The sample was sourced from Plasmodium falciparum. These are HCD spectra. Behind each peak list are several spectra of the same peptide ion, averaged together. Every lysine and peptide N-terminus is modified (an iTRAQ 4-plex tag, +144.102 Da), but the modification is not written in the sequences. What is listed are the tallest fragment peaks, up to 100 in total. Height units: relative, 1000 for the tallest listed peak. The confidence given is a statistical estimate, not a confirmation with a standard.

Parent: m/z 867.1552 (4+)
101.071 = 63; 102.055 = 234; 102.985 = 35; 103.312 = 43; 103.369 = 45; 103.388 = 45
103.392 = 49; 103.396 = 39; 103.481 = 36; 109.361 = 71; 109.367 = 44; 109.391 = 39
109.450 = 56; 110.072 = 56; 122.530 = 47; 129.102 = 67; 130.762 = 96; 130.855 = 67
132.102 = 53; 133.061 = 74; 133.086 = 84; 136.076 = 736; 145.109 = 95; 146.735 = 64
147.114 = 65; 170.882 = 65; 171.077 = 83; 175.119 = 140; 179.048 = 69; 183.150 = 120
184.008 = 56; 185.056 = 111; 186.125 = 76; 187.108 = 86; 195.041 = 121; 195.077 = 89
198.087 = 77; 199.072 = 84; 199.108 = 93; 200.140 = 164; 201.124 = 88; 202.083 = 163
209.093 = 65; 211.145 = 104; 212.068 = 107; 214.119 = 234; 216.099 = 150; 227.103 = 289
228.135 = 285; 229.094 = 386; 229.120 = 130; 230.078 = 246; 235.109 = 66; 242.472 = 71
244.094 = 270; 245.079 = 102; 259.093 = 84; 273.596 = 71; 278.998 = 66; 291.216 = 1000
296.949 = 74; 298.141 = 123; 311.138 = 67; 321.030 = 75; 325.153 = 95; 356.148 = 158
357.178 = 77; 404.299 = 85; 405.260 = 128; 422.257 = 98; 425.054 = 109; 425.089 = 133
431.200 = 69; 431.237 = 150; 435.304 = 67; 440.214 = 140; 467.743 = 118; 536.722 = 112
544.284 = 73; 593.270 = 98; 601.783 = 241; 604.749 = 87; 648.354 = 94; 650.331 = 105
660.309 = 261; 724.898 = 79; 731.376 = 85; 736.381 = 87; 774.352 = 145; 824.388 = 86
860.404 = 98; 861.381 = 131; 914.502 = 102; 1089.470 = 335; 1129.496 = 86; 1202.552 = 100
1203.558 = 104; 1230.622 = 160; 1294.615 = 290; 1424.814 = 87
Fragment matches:
| m/z | ion |
|---|---|
| 291.216 | y1 +K |
| 422.257 | y2 +M |
| 1294.615 | y9 |
| 431.237 | b3 +TNA |
| 660.309 | b5 +ND |
| 774.352 | b6 +N |
| 861.381 | b7 +S |
| 1089.470 | b9 +NN |
| 1202.552 | b10 +L |
| 1230.622 | y9-CH4SO |
| 860.404 | y13-H2O 2+ |
| 356.148 | int. EPE |
| 357.178 | int. NIE |
| 440.214 | int. PIDN |
| 101.071 | imm. Q |
| 102.055 | imm. E |
| 145.109 | intact tag |
| 1203.558 | b10 iso1 |
Best candidate: TNANDNSNNLPIDNSSNIEPEEM[+15.9949]EIQMK, probability 0.85; TNANDNSNNLPIDNSSNIEPEEMEIQM[+15.9949]K, probability 0.05
The fragments leave the site open.
Modifications: oxidation on M23
Molecular formula: C135[13C]6H229N39[15N]2O56S2
Calculated monoisotopic mass: 3464.5915 Da
Cleavages seen: 9 of 27
Order taken from the database: T1-A3, N4-D5, P11-E19, P20-Q26